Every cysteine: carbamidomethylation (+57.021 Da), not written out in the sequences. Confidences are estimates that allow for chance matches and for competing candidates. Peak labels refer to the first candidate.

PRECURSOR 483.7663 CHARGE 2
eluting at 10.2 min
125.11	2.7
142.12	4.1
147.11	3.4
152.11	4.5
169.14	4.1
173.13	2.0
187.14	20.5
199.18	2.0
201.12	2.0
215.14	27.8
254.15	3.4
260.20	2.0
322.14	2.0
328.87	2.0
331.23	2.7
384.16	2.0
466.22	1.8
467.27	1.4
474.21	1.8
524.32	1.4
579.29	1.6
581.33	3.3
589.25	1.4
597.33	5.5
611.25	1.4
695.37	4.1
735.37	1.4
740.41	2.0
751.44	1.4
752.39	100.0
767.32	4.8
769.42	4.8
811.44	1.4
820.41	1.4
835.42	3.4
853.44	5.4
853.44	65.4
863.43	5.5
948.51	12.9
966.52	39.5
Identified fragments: 147.11 is y1+, 260.20 is y2+, 331.23 is y3+, 581.33 is y5+, 695.37 is y6+, 752.39 is y7+, 853.44 is y8+, 215.14 is b2+, 820.41 is b8+, 735.37 is y7-NH3+, 835.42 is y8-H2O+, 254.15 is b3-H2O+, 187.14 is a2+, 322.14 is int SYA
ID: LTGNSYALK 0.99
Chemical formula: C43H71N11O14 | Calculated monoisotopic mass: 965.5182 Da | Mass error: -0.2 ppm

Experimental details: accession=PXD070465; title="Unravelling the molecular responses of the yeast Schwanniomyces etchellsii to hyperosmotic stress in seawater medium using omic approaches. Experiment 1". Cleavage enzyme: trypsin. The measurements were made on TripleTOF 6600+.